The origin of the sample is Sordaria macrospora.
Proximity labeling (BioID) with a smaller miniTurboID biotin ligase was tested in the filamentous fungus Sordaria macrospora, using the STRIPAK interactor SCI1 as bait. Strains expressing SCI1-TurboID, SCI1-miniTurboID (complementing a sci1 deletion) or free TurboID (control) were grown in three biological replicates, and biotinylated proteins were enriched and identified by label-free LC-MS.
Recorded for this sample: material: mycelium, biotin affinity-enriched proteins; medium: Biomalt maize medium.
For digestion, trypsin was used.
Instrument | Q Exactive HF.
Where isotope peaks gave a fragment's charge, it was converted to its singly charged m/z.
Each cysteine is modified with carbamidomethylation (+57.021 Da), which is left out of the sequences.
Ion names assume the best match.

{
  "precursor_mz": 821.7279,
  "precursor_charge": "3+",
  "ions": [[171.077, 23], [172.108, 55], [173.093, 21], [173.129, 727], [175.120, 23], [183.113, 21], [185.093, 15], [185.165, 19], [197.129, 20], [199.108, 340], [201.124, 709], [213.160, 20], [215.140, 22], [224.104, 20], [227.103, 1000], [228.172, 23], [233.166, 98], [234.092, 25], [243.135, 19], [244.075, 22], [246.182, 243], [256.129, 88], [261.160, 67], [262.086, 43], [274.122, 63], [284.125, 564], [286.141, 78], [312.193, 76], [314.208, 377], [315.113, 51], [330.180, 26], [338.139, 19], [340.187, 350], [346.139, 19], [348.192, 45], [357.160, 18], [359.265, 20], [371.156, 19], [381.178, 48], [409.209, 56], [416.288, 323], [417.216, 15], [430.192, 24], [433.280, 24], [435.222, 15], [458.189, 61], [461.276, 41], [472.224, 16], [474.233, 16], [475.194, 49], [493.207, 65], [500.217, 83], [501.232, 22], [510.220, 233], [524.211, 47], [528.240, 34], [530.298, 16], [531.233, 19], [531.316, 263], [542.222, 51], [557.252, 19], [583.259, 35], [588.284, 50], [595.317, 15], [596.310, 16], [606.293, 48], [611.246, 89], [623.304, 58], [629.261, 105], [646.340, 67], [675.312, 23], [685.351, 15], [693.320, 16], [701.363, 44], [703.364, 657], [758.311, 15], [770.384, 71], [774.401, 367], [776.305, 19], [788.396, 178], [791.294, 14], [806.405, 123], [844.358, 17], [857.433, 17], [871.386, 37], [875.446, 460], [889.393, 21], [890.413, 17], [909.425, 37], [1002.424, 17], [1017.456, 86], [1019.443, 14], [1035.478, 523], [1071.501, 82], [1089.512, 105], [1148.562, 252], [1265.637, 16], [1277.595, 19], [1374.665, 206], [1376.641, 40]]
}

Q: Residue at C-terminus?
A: It is lysine (K).

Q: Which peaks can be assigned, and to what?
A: y2 at 246.182, y3 at 359.265, y4 at 416.288, y5 at 531.316, y6 at 646.340, y7 at 703.364, y8 at 774.401, y9 at 875.446, y10 at 1035.478, y11 at 1148.562, y12 at 1277.595, y13 at 1374.665, b2 at 201.124, b3 at 314.208, b4 at 461.276, b9 at 806.405, b12 at 1089.512, y2-H2O at 228.172, y7-H2O at 685.351, y9-H2O at 857.433, b2-H2O at 183.113, b5-H2O at 530.298, b8-H2O at 701.363, b9-H2O at 788.396, b12-H2O at 1071.501, a2 at 173.129, a4 at 433.280, internal TA at 173.093, internal SP at 185.093, internal VI-CO at 185.165, internal EP-CO at 199.108, internal VI at 213.160, internal EI-CO at 215.140, internal EP at 227.103, internal IF-CO at 233.166, internal CT-CO at 234.092, internal EI at 243.135, internal CT-H2O at 244.075, internal IF at 261.160, internal CT at 262.086, internal IC at 274.122, internal PGE at 284.125, internal DGL at 286.141, internal IFS-H2O at 330.180, internal PEI at 340.187, internal IFS at 348.192, internal SPGE at 371.156, internal PGEP at 381.178, internal PEIC at 500.217, internal PGEPE at 510.220, internal PGEPEI at 623.304

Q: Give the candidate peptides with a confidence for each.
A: TVIFSGGGSPGEPEICTAGDDGLVK (prob. 99%)

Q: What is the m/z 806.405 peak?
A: Peak m/z 806.405 -> b9: the first 9 residues (TVIFSGGGS), charge 1+.

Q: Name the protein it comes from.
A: PRO11 (pro11, A0A8S8ZGG8), residues 434 to 458.

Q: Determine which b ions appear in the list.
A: b2, b3, b4, b9 and b12.

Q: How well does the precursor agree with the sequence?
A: Taking 821.7284 as the calculated m/z, the error equals -0.7 ppm.